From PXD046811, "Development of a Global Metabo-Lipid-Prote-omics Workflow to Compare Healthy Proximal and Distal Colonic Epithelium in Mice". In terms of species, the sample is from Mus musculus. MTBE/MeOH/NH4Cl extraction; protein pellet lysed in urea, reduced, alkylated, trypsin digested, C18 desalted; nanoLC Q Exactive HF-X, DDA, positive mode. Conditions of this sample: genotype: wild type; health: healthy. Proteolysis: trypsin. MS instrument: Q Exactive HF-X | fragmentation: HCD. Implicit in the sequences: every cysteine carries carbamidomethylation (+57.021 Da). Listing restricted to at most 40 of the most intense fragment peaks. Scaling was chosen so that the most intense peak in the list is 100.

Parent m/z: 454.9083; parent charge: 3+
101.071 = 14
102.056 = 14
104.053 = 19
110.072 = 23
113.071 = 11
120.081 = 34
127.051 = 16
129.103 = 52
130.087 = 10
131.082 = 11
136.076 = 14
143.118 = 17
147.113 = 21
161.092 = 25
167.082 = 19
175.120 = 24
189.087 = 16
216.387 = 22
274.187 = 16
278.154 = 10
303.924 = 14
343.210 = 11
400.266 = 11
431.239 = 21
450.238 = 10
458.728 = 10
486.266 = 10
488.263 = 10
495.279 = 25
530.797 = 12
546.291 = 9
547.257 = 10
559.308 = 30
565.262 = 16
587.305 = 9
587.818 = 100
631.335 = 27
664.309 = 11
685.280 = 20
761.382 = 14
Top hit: TSGGAGGLGSLRSSR (prob. 90%)
PTMs: none
Formula: C53H95N21O21
Error: +1.4 ppm
Intensity explained: 35%
Taxon: Mus musculus
Fragment matches: 161.092 [a2], 175.120 [y1], 189.087 [b2], 488.263 [y4-NH3], 495.279 [y10++], 530.797 [y11++], 559.308 [y12++], 587.818 [y13++], 631.335 [y14++]